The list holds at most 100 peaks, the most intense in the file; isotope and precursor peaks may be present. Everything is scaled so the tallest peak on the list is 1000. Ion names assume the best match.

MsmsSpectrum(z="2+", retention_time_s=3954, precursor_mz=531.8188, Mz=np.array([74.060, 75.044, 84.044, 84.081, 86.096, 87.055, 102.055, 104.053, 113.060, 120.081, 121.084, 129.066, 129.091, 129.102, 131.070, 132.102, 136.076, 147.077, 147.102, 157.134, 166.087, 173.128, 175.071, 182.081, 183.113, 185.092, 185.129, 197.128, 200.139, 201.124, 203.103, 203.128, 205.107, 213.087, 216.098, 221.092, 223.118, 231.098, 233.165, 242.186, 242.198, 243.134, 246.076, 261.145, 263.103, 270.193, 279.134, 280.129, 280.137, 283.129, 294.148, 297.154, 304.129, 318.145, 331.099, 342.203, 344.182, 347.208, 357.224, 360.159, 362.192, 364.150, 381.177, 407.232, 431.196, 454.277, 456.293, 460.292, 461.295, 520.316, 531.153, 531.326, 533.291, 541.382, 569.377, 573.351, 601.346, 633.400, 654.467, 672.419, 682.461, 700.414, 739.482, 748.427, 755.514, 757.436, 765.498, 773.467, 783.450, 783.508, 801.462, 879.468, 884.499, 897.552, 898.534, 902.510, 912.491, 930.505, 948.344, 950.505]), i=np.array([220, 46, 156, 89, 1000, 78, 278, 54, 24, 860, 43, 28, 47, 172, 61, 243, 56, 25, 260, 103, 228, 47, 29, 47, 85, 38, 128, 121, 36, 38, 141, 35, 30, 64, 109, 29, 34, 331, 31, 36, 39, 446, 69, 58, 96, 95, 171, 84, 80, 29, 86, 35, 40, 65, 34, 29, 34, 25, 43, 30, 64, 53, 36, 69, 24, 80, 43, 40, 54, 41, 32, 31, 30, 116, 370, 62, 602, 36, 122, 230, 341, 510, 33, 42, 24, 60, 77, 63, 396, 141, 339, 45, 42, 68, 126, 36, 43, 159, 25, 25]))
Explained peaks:
86.10	imm L/I
120.08	imm F
569.38	b5
682.46	b6
166.09	y1
74.06	imm T
783.51	b7
654.47	a6
541.38	a5
263.10	y2-NH3
183.11	b2-H2O
280.13	y2
87.06	imm N
765.50	b7-H2O
897.55	b8
364.15	y3-NH3
173.13	a2
456.29	b4
121.08	imm F M+1
357.22	b3
201.12	b2
381.18	y3
755.51	a7
Interpretation: SLRVIITNF (confidence 0.99)
Formula: C49H83N13O13; Calculated monoisotopic mass: 1061.6233 Da; Mass error: -0.3 ppm; Share of listed intensity explained: 36%; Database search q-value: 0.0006; Protein: Glutamine--tRNA ligase (QARS1, P47897); Residues: 574-582; Species: Homo sapiens; Residues whose order the peaks leave open: S1-L2
Likely interfering peptide: IAMDLILKM(+15.99), 2+, precursor 532.30. Ions: b2 185.13, y2 294.15, y3 407.23, b4 431.20, y4 520.32, y5 633.40, y6 748.43, y7 879.47, y8 950.51

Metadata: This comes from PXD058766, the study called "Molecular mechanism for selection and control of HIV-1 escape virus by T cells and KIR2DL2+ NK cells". The study's record names Homo sapiens and Human immunodeficiency virus 1. The sample: strain: CD4.221-C*12:02; material: B lymphoblastoid cells; treatment: HIV-1 NL4-3 PolV472A infection; genotype: virus Pol V472A mutant; time: 3 days post infection; extract: HLA class I peptides (W6/32 immunoprecipitation); fraction: even fraction pool. Undigested sample; no protease applied. Analysis was carried out on Q Exactive HF.